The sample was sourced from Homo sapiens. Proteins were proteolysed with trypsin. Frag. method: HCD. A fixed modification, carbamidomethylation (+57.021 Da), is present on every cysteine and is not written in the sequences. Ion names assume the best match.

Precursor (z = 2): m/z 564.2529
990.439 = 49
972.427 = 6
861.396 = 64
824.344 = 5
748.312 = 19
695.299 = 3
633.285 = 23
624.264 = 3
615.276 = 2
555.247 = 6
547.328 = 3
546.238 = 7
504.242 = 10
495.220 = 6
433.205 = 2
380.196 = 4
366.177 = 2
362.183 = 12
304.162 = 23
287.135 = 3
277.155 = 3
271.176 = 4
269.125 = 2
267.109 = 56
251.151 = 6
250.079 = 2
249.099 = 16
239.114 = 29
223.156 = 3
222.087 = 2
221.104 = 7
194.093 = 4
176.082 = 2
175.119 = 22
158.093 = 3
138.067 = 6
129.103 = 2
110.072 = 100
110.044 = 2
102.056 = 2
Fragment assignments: 175.119 is y1 | 304.162 is y2 | 433.205 is y3 | 504.242 is y4 | 633.285 is y5 | 748.312 is y6 | 861.396 is y7 | 990.439 is y8 | 267.109 is b2 | 380.196 is b3 | 495.220 is b4 | 624.264 is b5 | 695.299 is b6 | 824.344 is b7 | 158.093 is y1-NH3 | 287.135 is y2-NH3 | 615.276 is y5-H2O | 972.427 is y8-H2O | 249.099 is b2-H2O | 362.183 is b3-H2O | 239.114 is a2 | 555.247 is p-H2O^2+ | 102.056 is immonium E | 110.072 is immonium H
Proposed peptide: HELDEAEER (prob. 99%)
PTMs: none | Elemental formula: C45H70N14O20 | Calculated monoisotopic mass: 1126.4891 Da | Share of listed intensity explained: 89% | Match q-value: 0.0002 | Measured neutral mass: 1126.491 Da | Termini: one end was not made by the enzyme | Residues the ladder does not order: none